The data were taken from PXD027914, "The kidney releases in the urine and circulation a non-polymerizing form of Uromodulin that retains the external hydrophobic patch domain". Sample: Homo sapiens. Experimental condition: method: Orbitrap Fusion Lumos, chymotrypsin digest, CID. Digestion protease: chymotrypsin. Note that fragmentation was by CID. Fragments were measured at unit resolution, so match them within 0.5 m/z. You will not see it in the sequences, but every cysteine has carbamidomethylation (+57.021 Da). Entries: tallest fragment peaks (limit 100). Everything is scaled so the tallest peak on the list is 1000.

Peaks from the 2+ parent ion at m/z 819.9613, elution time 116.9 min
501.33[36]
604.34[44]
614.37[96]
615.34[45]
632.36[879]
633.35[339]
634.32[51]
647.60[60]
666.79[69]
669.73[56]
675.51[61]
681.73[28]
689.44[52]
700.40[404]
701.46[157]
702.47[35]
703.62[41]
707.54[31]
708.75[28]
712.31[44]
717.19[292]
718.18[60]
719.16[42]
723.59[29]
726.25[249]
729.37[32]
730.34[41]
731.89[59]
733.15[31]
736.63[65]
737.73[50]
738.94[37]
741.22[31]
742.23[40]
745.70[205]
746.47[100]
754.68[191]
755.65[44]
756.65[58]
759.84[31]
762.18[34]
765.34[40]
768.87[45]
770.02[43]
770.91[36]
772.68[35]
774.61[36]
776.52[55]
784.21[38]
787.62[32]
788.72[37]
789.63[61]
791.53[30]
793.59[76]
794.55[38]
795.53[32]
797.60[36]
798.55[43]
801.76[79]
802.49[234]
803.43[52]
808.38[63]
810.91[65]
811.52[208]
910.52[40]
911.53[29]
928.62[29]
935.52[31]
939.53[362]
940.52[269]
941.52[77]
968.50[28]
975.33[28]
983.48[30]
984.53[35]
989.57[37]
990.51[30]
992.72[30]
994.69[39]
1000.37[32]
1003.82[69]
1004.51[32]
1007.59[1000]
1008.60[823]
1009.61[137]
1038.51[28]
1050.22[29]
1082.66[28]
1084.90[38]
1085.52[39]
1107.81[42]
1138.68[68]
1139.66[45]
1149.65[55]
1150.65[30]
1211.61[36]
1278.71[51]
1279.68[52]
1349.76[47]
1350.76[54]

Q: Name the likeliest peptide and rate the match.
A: KITGTMPPLPLEATGL
Estimated confidence: 0.99

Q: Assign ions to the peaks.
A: 501.33 -> b5 | 604.34 -> a6 | 614.37 -> b6-18 | 632.36 -> b6 | 633.35 -> b6 isotope | 700.40 -> y7 | 712.31 -> b7-17 | 726.25 -> b14(2+) | 729.37 -> b7 | 754.68 -> b15(2+) | 910.52 -> y9 | 939.53 -> b9 | 940.52 -> b9 isotope | 989.57 -> y10-18 | 990.51 -> y10-18 isotope | 1007.59 -> y10 | 1138.68 -> y11 | 1139.66 -> y11 isotope | 1149.65 -> b11 | 1150.65 -> b11 isotope | 1349.76 -> b13